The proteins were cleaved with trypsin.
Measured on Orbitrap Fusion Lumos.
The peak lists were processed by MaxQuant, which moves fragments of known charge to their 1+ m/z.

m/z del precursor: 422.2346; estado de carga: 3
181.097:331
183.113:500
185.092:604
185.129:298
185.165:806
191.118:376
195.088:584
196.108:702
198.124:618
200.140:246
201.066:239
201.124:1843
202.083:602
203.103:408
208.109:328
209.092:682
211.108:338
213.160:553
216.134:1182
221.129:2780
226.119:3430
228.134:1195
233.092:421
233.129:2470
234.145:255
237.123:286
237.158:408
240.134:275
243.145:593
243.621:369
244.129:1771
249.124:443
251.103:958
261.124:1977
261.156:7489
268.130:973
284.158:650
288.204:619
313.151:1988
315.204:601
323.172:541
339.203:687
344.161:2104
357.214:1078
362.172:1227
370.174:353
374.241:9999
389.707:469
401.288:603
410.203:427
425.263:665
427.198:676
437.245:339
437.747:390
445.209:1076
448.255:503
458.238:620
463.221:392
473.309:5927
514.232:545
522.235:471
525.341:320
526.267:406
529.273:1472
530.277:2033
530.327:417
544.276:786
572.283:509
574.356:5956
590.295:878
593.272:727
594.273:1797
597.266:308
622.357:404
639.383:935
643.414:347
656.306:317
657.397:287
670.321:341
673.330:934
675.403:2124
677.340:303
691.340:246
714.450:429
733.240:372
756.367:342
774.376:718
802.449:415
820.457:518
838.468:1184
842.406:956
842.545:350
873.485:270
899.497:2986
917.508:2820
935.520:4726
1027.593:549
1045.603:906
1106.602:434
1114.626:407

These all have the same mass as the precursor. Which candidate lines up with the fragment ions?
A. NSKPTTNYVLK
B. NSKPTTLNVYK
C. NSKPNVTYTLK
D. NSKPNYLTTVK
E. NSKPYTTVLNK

NSKPYTTVLNK (E).

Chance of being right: 99%
Peak labels: y3 at 374.241; y2 at 261.156; y5 at 574.356; y4 at 473.309; y8 at 935.520; y8-H2O at 917.508; int PY-CO at 233.129; y6 at 675.403; int PYT-H2O at 344.161; b3-NH3 at 313.151; int PY at 261.124; int TV at 201.124; y2-NH3 at 244.129; int PYT at 362.172; int LN at 228.134; y7 at 838.468; int SK at 216.134; y3-NH3 at 357.214; b6-H2O at 673.330; y9-H2O at 1045.603; b5 at 590.295; int VL-CO at 185.165; b7-H2O at 774.376; int SK-H2O at 198.124; int TT-H2O at 185.092; b2 at 202.083; y2-H2O at 243.145; int VL at 213.160; y7-H2O at 820.457; b5-H2O at 572.283; int TV-H2O at 183.113; b4-NH3 at 410.203; int TT at 203.103; y4++ at 237.158; int PYTT at 463.221; y6-H2O at 657.397; int LN-CO at 200.140; b6 at 691.340